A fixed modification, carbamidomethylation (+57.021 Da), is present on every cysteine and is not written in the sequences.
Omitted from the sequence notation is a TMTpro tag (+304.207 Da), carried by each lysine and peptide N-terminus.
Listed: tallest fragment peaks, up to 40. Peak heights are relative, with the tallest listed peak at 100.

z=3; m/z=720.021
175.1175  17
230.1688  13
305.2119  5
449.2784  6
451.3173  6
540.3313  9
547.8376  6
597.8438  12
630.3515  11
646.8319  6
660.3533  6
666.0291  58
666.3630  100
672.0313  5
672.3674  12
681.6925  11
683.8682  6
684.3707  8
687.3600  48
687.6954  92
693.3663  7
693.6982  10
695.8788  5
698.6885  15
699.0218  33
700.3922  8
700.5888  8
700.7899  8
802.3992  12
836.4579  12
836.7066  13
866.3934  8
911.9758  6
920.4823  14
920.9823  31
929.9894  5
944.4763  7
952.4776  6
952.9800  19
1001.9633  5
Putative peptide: SLVHRLS(+79.97)DGDM(+15.99)TSALR - 0.50 / S(+79.97)LVHRLSDGDM(+15.99)TSALR - 0.40
Localization is not certain.
Source protein: ATR-interacting protein (ATRIP, Q8WXE1) | Taxon: Homo sapiens
Ion assignments for the leading candidate: 175.1175: y1+; 866.3934: y8+; 449.2784: b5++; 646.8319: b8++; 700.7899: y12-NH3++; 540.3313: b7-H3PO4++; 597.8438: b8-H3PO4++; 683.8682: b10-H3PO4++; 687.3600: precursor-H3PO4+++; 698.6885: precursor-CH4SO+++; 305.2119: whole tag; 684.3707: b10-H3PO4++ isotope; 687.6954: precursor-H3PO4+++ isotope; 699.0218: precursor-CH4SO+++ isotope

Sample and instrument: Species in the dataset: Homo sapiens and Bos taurus. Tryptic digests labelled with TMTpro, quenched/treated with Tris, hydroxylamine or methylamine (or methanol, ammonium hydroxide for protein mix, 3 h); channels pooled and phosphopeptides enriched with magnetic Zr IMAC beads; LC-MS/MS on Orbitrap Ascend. Sample details: strain: Expi293; material: cell line tryptic peptides; treatment: pooled quench conditions; extract: phosphopeptide enriched (Zr IMAC); pooled channels: Tris, hydroxylamine, methylamine quench. The peptides come from proteins digested with trypsin. Fragmentation was carried out by HCD, with Orbitrap Ascend as the instrument.